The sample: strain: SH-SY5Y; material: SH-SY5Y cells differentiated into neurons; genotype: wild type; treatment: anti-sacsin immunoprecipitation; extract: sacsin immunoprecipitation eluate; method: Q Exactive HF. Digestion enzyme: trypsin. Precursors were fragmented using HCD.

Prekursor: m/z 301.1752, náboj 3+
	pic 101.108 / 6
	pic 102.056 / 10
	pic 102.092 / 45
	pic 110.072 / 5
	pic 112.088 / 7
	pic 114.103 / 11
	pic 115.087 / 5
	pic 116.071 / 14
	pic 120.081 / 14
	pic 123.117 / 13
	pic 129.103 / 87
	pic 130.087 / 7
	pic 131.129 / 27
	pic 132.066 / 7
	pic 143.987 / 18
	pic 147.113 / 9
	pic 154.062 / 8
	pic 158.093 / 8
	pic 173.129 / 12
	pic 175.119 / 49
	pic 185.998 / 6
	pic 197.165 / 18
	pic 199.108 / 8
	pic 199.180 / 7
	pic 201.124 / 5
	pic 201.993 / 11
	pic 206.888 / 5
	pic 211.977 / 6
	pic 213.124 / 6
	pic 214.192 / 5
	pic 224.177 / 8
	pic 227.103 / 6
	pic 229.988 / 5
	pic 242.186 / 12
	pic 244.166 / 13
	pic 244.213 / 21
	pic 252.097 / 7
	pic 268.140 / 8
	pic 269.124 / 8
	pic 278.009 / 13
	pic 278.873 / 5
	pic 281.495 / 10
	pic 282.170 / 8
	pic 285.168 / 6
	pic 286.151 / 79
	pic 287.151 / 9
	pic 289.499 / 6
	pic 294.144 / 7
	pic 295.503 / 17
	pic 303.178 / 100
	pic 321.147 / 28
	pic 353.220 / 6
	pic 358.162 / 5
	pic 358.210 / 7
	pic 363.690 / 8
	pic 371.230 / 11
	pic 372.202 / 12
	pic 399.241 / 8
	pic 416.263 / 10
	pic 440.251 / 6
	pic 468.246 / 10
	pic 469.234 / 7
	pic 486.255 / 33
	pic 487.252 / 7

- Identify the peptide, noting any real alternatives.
  1. KIEDLQR: 98%

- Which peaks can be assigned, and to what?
  - 101.108: a1
- 102.056: Imm-E
- 112.088: Imm-R-NH3
- 158.093: y1-NH3
- 175.119: y1
- 214.192: a2
- 224.177: b2-H2O
- 242.186: b2
- 285.168: y2-H2O
- 286.151: y2-NH3
- 295.503: p-NH3+++
- 303.178: y2
- 353.220: b3-H2O
- 358.162: IED internal
- 371.230: b3
- 416.263: y3
- 468.246: b4-H2O
- 469.234: b4-NH3
- 486.255: b4

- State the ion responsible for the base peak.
  m/z 303.178: y2, the last 2 residues (QR), charge 1+.

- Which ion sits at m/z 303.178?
  The signal at m/z 303.178 is annotated y2: the last 2 residues (QR), charge 1+.

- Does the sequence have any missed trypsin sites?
  1 found, after K1.

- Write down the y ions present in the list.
  y1, y2 and y3.